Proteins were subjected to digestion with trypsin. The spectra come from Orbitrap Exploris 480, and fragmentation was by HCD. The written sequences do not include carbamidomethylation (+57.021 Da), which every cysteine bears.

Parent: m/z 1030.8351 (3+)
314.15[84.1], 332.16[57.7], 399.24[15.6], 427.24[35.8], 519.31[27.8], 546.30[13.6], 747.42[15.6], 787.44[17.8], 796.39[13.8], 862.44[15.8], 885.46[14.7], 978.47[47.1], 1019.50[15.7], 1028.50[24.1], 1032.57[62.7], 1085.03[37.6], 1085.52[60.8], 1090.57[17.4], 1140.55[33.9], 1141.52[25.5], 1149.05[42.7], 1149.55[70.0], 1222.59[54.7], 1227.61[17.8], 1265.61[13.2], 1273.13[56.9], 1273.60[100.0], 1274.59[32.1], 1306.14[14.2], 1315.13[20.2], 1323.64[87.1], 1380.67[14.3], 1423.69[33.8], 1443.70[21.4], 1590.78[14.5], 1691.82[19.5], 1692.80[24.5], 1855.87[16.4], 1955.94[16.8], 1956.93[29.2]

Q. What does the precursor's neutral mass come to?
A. The expression (m/z − 1.00728) × 3 evaluates to 3089.483 Da.

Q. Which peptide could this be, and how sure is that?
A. MLSITTFQNVTYTFSEHEVDIDSTIAK
ID confidence: 0.99
Other possibilities: n/a

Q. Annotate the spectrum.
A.
mz,ion
519.31,y5+
747.42,y7+
862.44,y8+
1090.57,y10+
1227.61,y11+
1443.70,y13+
1590.78,y14+
1691.82,y15+
1955.94,y17+
978.47,y17++
1085.03,y19++
1149.05,y20++
1222.59,y21++
1273.13,y22++
1323.64,y23++
1423.69,y25++
332.16,b3+
546.30,b5+
1140.55,y20-NH3++
1315.13,y23-NH3++
314.15,b3-H2O+
427.24,b4-H2O+
1019.50,b9-NH3+
1149.55,y20++ 13C

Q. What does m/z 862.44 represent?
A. m/z 862.44 is assigned as y8+, that is, the last 8 residues (DIDSTIAK), charge 1+.